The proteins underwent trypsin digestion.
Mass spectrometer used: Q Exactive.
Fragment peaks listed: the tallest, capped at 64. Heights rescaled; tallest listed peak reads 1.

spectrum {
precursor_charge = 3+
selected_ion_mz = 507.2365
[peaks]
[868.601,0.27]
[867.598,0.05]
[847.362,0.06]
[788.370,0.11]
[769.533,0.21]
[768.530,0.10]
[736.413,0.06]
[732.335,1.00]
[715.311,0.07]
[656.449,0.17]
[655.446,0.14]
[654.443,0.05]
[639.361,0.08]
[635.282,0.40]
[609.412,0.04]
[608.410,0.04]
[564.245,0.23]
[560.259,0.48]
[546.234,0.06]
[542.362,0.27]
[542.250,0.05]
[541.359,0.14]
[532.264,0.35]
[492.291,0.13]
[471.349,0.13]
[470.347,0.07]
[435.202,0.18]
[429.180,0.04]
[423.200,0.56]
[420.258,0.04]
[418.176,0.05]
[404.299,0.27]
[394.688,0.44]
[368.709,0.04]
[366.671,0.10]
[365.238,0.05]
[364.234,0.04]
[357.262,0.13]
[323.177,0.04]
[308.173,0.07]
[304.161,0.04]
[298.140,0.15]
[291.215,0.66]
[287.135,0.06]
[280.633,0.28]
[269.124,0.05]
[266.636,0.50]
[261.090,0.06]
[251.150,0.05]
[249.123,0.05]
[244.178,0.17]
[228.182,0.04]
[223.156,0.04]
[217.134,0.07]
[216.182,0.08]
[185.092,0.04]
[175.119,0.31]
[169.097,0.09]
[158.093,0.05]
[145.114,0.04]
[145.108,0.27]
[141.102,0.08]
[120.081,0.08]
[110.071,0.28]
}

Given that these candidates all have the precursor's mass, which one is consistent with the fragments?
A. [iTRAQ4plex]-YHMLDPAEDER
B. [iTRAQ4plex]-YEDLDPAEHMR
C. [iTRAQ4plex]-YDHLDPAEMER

Which one? C, [iTRAQ4plex]-YDHLDPAEMER.

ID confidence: confident
Fragment annotation:
175.119 → y1
304.161 → y2
435.202 → y3
564.245 → y4
635.282 → y5
732.335 → y6
366.671 → y6++
847.362 → y7
308.173 → b1
423.200 → b2
560.259 → b3
280.633 → b3++
788.370 → b5
394.688 → b5++
158.093 → y1-NH3
287.135 → y2-NH3
418.176 → y3-NH3
546.234 → y4-H2O
715.311 → y6-NH3
542.250 → b3-H2O
532.264 → a3
141.102 → int(PA-CO)
169.097 → int(PA)
223.156 → int(HL-CO)
251.150 → int(HL)
261.090 → int(EM)
298.140 → int(PAE)
429.180 → int(PAEM)
110.071 → immonium H
145.108 → intact tag